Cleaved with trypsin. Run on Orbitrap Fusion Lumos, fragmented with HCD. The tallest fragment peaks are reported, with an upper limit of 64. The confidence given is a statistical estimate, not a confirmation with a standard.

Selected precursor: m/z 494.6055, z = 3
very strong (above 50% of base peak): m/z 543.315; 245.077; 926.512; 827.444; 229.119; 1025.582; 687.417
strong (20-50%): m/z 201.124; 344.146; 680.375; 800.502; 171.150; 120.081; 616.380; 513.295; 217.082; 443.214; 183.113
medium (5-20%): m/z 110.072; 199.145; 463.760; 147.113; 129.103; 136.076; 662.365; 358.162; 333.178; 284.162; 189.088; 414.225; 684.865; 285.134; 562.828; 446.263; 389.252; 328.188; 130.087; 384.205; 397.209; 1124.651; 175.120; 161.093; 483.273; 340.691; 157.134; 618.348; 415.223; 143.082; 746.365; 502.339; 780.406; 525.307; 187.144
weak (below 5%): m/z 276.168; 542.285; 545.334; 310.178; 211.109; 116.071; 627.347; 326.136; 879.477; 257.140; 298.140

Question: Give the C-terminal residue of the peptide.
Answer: That is lysine (K).

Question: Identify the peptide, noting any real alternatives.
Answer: IDEVVVFHPLGQ(+0.98)K
Confidence: 98%

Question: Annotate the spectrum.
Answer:
| m/z | ion |
|---|---|
| 543.315 | y5 |
| 245.077 | internal DE |
| 926.512 | y8 |
| 827.444 | y7 |
| 229.119 | b2 |
| 1025.582 | y9 |
| 201.124 | a2 |
| 344.146 | internal DEV |
| 680.375 | y6 |
| 171.150 | internal VV-CO |
| 120.081 | immonium F |
| 513.295 | y9 2+ |
| 217.082 | internal DE-CO |
| 443.214 | internal DEVV |
| 110.072 | immonium H |
| 199.145 | internal VV |
| 463.760 | y8 2+ |
| 147.113 | y1 |
| 129.103 | y1-H2O |
| 358.162 | b3 |
| 333.178 | y3 |
| 414.225 | y7 2+ |
| 684.865 | y12 2+ |
| 285.134 | internal FH |
| 562.828 | y10 2+ |
| 446.263 | y4 |
| 328.188 | internal EVV |
| 130.087 | y1-NH3 |
| 384.205 | internal VFH |
| 397.209 | internal PLGQ(+0.98) |
| 1124.651 | y10 |
| 483.273 | internal VVFH |
| 340.691 | y6 2+ |
| 618.348 | y11-H2O 2+ |
| 310.178 | internal EVV-H2O |
| 211.109 | b2-H2O |
| 627.347 | y11 2+ |
| 326.136 | internal DEV-H2O |
| 257.140 | internal FH-CO |

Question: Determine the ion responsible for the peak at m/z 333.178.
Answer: Peak m/z 333.178 -> y3: the last 3 residues (GQK), charge 1+.